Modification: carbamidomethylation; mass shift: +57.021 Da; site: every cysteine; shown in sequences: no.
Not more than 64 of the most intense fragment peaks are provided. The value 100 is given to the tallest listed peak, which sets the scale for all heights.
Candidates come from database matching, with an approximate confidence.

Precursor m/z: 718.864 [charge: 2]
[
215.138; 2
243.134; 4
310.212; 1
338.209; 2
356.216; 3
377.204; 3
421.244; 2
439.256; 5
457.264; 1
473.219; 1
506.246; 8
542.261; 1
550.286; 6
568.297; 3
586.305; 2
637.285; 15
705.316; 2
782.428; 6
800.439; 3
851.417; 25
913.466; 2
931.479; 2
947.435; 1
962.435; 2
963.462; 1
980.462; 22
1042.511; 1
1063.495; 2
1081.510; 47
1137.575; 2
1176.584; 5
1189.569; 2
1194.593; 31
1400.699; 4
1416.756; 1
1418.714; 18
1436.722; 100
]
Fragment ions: 377.204 (y3), 506.246 (y4), 637.285 (y5), 851.417 (y6), 980.462 (y7), 1081.510 (y8), 1194.593 (y9), 243.134 (b2), 356.216 (b3), 457.264 (b4), 586.305 (b5), 800.439 (b6), 931.479 (b7), 1189.569 (b9), 1063.495 (y8-18), 1176.584 (y9-18), 338.209 (b3-18), 439.256 (b4-18), 568.297 (b5-18), 782.428 (b6-18), 913.466 (b7-18), 1042.511 (b8-18), 215.138 (a2), 1436.722 (p)
Sequences that fit: {"ELITEK(hib)MEETK": "90%"}
Explained intensity: 88%; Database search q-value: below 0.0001; Neutral mass: 1435.713 Da

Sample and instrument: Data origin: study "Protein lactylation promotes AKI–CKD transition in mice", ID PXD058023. The sample comes from Mus musculus. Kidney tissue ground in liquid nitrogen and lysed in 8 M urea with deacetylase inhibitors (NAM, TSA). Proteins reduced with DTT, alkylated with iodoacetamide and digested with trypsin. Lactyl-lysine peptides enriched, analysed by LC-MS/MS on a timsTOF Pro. Sample conditions: material: kidney. Cleavage enzyme: trypsin. The measurements were made on timsTOF Pro. Multiply charged fragments may be listed at their singly charged m/z, since the data were charge-deconvoluted.